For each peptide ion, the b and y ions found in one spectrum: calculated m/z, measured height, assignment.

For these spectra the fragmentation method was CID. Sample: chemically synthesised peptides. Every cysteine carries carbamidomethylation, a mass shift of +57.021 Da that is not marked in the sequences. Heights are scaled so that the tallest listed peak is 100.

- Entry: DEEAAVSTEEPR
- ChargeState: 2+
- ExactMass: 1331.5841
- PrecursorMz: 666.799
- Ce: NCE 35
Masse 245.077, Int. 6 <b2+>
Masse 272.172, Int. 22 <y2+>
Masse 374.119, Int. 6 <b3+>
Masse 401.214, Int. 17 <y3+>
Masse 445.157, Int. 10 <b4+>
Masse 516.194, Int. 27 <b5+>
Masse 530.257, Int. 14 <y4+>
Masse 544.765, Int. 7 <y10++>
Masse 615.262, Int. 68 <b6+>
Masse 631.305, Int. 22 <y5+>
Masse 702.294, Int. 13 <b7+>
Masse 718.337, Int. 100 <y6+>
Masse 803.342, Int. 4 <b8+>
Masse 817.405, Int. 40 <y7+>
Masse 888.442, Int. 21 <y8+>
Masse 932.384, Int. 11 <b9+>
Masse 959.479, Int. 11 <y9+>
Masse 1061.427, Int. 21 <b10+>
Masse 1088.522, Int. 3 <y10+>
//

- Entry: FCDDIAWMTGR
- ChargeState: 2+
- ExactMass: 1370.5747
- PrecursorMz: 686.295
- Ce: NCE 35
Masse 232.140, Int. 7 <y2+>
Masse 308.106, Int. 16 <b2+>
Masse 333.188, Int. 21 <y3+>
Masse 423.133, Int. 12 <b3+>
Masse 464.229, Int. 71 <y4+>
Masse 532.745, Int. 2 <y9++>
Masse 538.160, Int. 20 <b4+>
Masse 612.760, Int. 7 <y10++>
Masse 650.308, Int. 75 <y5+>
Masse 651.244, Int. 53 <b5+>
Masse 721.345, Int. 100 <y6+>
Masse 722.281, Int. 59 <b6+>
Masse 834.429, Int. 19 <y7+>
Masse 908.361, Int. 29 <b7+>
Masse 949.456, Int. 16 <y8+>
Masse 1039.401, Int. 13 <b8+>
Masse 1064.483, Int. 63 <y9+>
Masse 1140.449, Int. 7 <b9+>
Masse 1197.470, Int. 2 <b10+>
Masse 1224.514, Int. 4 <y10+>
//

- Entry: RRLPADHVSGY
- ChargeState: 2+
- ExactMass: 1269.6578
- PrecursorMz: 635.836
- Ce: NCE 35
Masse 313.210, Int. 7 <b2+>
Masse 355.209, Int. 8 <b6++>
Masse 423.738, Int. 4 <b7++>
Masse 425.203, Int. 3 <y4+>
Masse 426.294, Int. 3 <b3+>
Masse 473.272, Int. 3 <b8++>
Masse 516.789, Int. 2 <b9++>
Masse 545.299, Int. 11 <b10++>
Masse 562.262, Int. 100 <y5+>
Masse 594.383, Int. 4 <b5+>
Masse 709.410, Int. 93 <b6+>
Masse 845.379, Int. 7 <y8+>
Masse 846.469, Int. 3 <b7+>
Masse 958.463, Int. 2 <y9+>
//

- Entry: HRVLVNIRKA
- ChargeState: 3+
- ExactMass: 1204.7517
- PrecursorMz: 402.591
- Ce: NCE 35
Masse 147.587, Int. 5 <b2++>
Masse 197.121, Int. 16 <b3++>
Masse 218.150, Int. 5 <y2+>
Masse 244.171, Int. 5 <y4++>
Masse 253.664, Int. 53 <b4++>
Masse 294.167, Int. 16 <b2+>
Masse 301.193, Int. 26 <y5++>
Masse 303.198, Int. 95 <b5++>
Masse 350.727, Int. 26 <y6++>
Masse 360.219, Int. 68 <b6++>
Masse 374.251, Int. 42 <y3+>
Masse 393.236, Int. 100 <b3+>
Masse 416.761, Int. 11 <b7++>
Masse 487.335, Int. 42 <y4+>
Masse 494.812, Int. 26 <b8++>
Masse 506.320, Int. 74 <b4+>
Masse 534.854, Int. 16 <y9++>
Masse 558.859, Int. 58 <b9++>
Masse 601.378, Int. 100 <y5+>
Masse 605.388, Int. 21 <b5+>
Masse 700.446, Int. 11 <y6+>
Masse 719.431, Int. 11 <b6+>
//

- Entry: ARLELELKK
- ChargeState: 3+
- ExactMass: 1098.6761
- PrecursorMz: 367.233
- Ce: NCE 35
Masse 147.113, Int. 19 <y1+>
Masse 171.118, Int. 3 <b3++>
Masse 194.650, Int. 28 <y3++>
Masse 228.146, Int. 9 <b2+>
Masse 235.640, Int. 6 <b4++>
Masse 259.171, Int. 3 <y4++>
Masse 275.208, Int. 12 <y2+>
Masse 292.182, Int. 9 <b5++>
Masse 315.713, Int. 69 <y5++>
Masse 341.230, Int. 9 <b3+>
Masse 356.703, Int. 12 <b6++>
Masse 380.234, Int. 9 <y6++>
Masse 388.292, Int. 59 <y3+>
Masse 436.776, Int. 9 <y7++>
Masse 470.272, Int. 100 <b4+>
Masse 477.293, Int. 3 <b8++>
Masse 517.334, Int. 41 <y4+>
Masse 583.356, Int. 34 <b5+>
Masse 630.419, Int. 6 <y5+>
Masse 712.399, Int. 16 <b6+>
Masse 825.483, Int. 6 <b7+>
//

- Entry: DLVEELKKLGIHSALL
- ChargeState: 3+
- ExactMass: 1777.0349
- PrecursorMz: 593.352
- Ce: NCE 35
Masse 229.118, Int. 8 <b2+>
Masse 245.186, Int. 5 <y2+>
Masse 328.187, Int. 3 <b3+>
Masse 412.255, Int. 2 <y8++>
Masse 457.229, Int. 1 <b4+>
Masse 476.303, Int. 1 <y9++>
Masse 534.819, Int. 4 <b9++>
Masse 540.314, Int. 17 <y5+>
Masse 653.398, Int. 5 <y6+>
Masse 661.414, Int. 5 <y12++>
Masse 688.401, Int. 4 <b12++>
Masse 699.356, Int. 3 <b6+>
Masse 710.420, Int. 28 <y7+>
Masse 725.935, Int. 24 <y13++>
Masse 731.917, Int. 3 <b13++>
Masse 767.435, Int. 71 <b14++>
Masse 775.469, Int. 61 <y14++>
Masse 823.977, Int. 100 <b15++>
//

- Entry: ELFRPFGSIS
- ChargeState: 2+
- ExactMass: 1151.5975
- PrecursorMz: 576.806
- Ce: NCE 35
Masse 219.134, Int. 11 <y2+>
Masse 243.134, Int. 5 <b2+>
Masse 363.187, Int. 5 <y4+>
Masse 382.208, Int. 2 <y7++>
Masse 390.202, Int. 4 <b3+>
Masse 424.227, Int. 1 <b7++>
Masse 455.743, Int. 33 <y8++>
Masse 467.743, Int. 13 <b8++>
Masse 510.256, Int. 33 <y5+>
Masse 512.285, Int. 4 <y9++>
Masse 524.285, Int. 100 <b9++>
Masse 546.303, Int. 23 <b4+>
Masse 607.309, Int. 26 <y6+>
Masse 643.356, Int. 1 <b5+>
Masse 763.410, Int. 14 <y7+>
Masse 790.425, Int. 4 <b6+>
Masse 847.446, Int. 3 <b7+>
Masse 910.478, Int. 12 <y8+>
Masse 934.478, Int. 20 <b8+>
Masse 1047.562, Int. 3 <b9+>
//

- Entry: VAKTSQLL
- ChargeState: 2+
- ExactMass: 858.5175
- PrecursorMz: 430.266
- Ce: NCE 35
Masse 132.102, Int. 16 <y1+>
Masse 171.113, Int. 30 <b2+>
Masse 200.631, Int. 7 <b4++>
Masse 245.186, Int. 29 <y2+>
Masse 299.208, Int. 20 <b3+>
Masse 308.177, Int. 6 <b6++>
Masse 364.719, Int. 100 <b7++>
Masse 373.245, Int. 21 <y3+>
Masse 380.732, Int. 1 <y7++>
Masse 400.255, Int. 6 <b4+>
Masse 460.277, Int. 3 <y4+>
Masse 487.287, Int. 7 <b5+>
Masse 561.324, Int. 23 <y5+>
Masse 615.346, Int. 56 <b6+>
Masse 689.419, Int. 88 <y6+>
Masse 728.430, Int. 83 <b7+>
Masse 760.456, Int. 19 <y7+>
//

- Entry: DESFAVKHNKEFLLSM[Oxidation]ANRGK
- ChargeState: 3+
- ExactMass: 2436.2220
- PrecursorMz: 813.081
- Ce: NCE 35
Masse 332.109, Int. 10 <b3+>
Masse 474.278, Int. 10 <y4+>
Masse 503.279, Int. 5 <y9++>
Masse 514.743, Int. 5 <b9++>
Masse 545.315, Int. 20 <y5+>
Masse 550.214, Int. 15 <b5+>
Masse 576.813, Int. 15 <y10++>
Masse 578.791, Int. 15 <b10++>
Masse 641.335, Int. 5 <y11++>
Masse 643.312, Int. 20 <b11++>
Masse 649.283, Int. 20 <b6+>
Masse 692.351, Int. 25 <y6+>
Masse 705.382, Int. 10 <y12++>
Masse 716.846, Int. 40 <b12++>
Masse 762.404, Int. 40 <y13++>
Masse 773.388, Int. 90 <b13++>
Masse 777.378, Int. 20 <b7+>
Masse 779.383, Int. 70 <y7+>
Masse 829.930, Int. 60 <b14++>
Masse 830.933, Int. 100 <y14++>
Masse 873.446, Int. 40 <b15++>
Masse 892.467, Int. 45 <y8+>
Masse 894.981, Int. 90 <y15++>
Masse 914.437, Int. 10 <b8+>
Masse 944.515, Int. 55 <y16++>
Masse 946.964, Int. 10 <b16++>
Masse 980.033, Int. 30 <y17++>
Masse 982.483, Int. 15 <b17++>
Masse 1005.551, Int. 15 <y9+>
Masse 1028.480, Int. 10 <b9+>
Masse 1039.504, Int. 5 <b18++>
Masse 1053.568, Int. 20 <y18++>
Masse 1097.083, Int. 30 <y19++>
Masse 1117.555, Int. 15 <b19++>
Masse 1146.066, Int. 10 <b20++>
Masse 1152.619, Int. 15 <y10+>
Masse 1156.575, Int. 5 <b10+>
Masse 1281.662, Int. 10 <y11+>
//

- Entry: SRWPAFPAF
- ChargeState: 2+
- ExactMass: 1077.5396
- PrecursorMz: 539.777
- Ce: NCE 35
Masse 166.086, Int. 5 <y1+>
Masse 237.123, Int. 2 <y2+>
Masse 244.140, Int. 2 <b2+>
Masse 334.176, Int. 71 <y3+>
Masse 421.719, Int. 19 <b7++>
Masse 430.220, Int. 5 <b3+>
Masse 457.238, Int. 60 <b8++>
Masse 481.245, Int. 10 <y4+>
Masse 598.310, Int. 10 <b5+>
Masse 649.334, Int. 5 <y6+>
Masse 745.378, Int. 100 <b6+>
Masse 835.414, Int. 4 <y7+>
Masse 913.468, Int. 17 <b8+>
//

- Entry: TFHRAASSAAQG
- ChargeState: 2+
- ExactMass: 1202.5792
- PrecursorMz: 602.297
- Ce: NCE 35
Masse 204.098, Int. 5 <y2+>
Masse 275.135, Int. 2 <y3+>
Masse 346.172, Int. 3 <y4+>
Masse 386.182, Int. 4 <b3+>
Masse 433.204, Int. 4 <y5+>
Masse 465.233, Int. 9 <b9++>
Masse 478.239, Int. 18 <y10++>
Masse 500.752, Int. 23 <b10++>
Masse 520.236, Int. 17 <y6+>
Masse 542.283, Int. 4 <b4+>
Masse 551.773, Int. 2 <y11++>
Masse 564.781, Int. 100 <b11++>
Masse 591.273, Int. 1 <y7+>
Masse 613.320, Int. 2 <b5+>
Masse 662.310, Int. 1 <y8+>
Masse 684.358, Int. 12 <b6+>
Masse 771.390, Int. 3 <b7+>
Masse 818.411, Int. 4 <y9+>
Masse 858.422, Int. 2 <b8+>
Masse 929.459, Int. 9 <b9+>
Masse 955.470, Int. 3 <y10+>
Masse 1000.496, Int. 25 <b10+>
//

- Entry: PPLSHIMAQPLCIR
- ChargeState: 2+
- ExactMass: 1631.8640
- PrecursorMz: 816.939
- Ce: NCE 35
Masse 288.203, Int. 1 <y2+>
Masse 308.197, Int. 10 <b3+>
Masse 395.229, Int. 10 <b4+>
Masse 429.237, Int. 2 <y7++>
Masse 448.234, Int. 5 <y3+>
Masse 488.258, Int. 4 <b9++>
Masse 494.757, Int. 1 <y8++>
Masse 532.288, Int. 16 <b5+>
Masse 536.784, Int. 3 <b10++>
Masse 551.299, Int. 2 <y9++>
Masse 561.318, Int. 3 <y4+>
Masse 593.326, Int. 3 <b11++>
Masse 619.828, Int. 6 <y10++>
Masse 645.372, Int. 35 <b6+>
Masse 658.370, Int. 57 <y5+>
Masse 663.344, Int. 8 <y11++>
Masse 673.341, Int. 5 <b12++>
Masse 719.887, Int. 12 <y12++>
Masse 768.413, Int. 76 <y13++>
Masse 776.412, Int. 19 <b7+>
Masse 786.429, Int. 43 <y6+>
Masse 847.449, Int. 10 <b8+>
Masse 857.466, Int. 35 <y7+>
Masse 975.508, Int. 35 <b9+>
Masse 988.507, Int. 100 <y8+>
Masse 1072.561, Int. 8 <b10+>
Masse 1101.591, Int. 50 <y9+>
Masse 1185.645, Int. 7 <b11+>
Masse 1238.650, Int. 22 <y10+>
Masse 1325.682, Int. 19 <y11+>
Masse 1345.676, Int. 3 <b12+>
Masse 1438.766, Int. 9 <y12+>
Masse 1458.760, Int. 5 <b13+>
Masse 1535.818, Int. 2 <y13+>
//

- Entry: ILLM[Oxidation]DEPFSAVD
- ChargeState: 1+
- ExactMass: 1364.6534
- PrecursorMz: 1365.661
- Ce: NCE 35
Masse 487.295, Int. 5 <b4+>
Masse 602.322, Int. 6 <b5+>
Masse 635.304, Int. 23 <y6+>
Masse 731.364, Int. 22 <b6+>
Masse 764.346, Int. 4 <y7+>
Masse 879.373, Int. 3 <y8+>
Masse 975.486, Int. 13 <b8+>
Masse 1026.408, Int. 3 <y9+>
Masse 1062.518, Int. 16 <b9+>
Masse 1133.555, Int. 43 <b10+>
Masse 1139.493, Int. 5 <y10+>
Masse 1232.623, Int. 100 <b11+>
//

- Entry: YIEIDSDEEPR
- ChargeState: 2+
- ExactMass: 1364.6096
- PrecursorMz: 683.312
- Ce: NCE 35
Masse 272.172, Int. 20 <y2+>
Masse 277.155, Int. 32 <b2+>
Masse 401.214, Int. 9 <y3+>
Masse 406.197, Int. 37 <b3+>
Masse 424.175, Int. 1 <y7++>
Masse 519.281, Int. 16 <b4+>
Masse 530.257, Int. 10 <y4+>
Masse 545.238, Int. 7 <y9++>
Masse 601.780, Int. 3 <y10++>
Masse 634.308, Int. 15 <b5+>
Masse 645.284, Int. 11 <y5+>
Masse 721.340, Int. 3 <b6+>
Masse 732.316, Int. 27 <y6+>
Masse 836.367, Int. 5 <b7+>
Masse 847.343, Int. 78 <y7+>
Masse 960.427, Int. 55 <y8+>
Masse 965.410, Int. 6 <b8+>
Masse 1089.469, Int. 100 <y9+>
Masse 1094.452, Int. 15 <b9+>
Masse 1202.554, Int. 1 <y10+>
//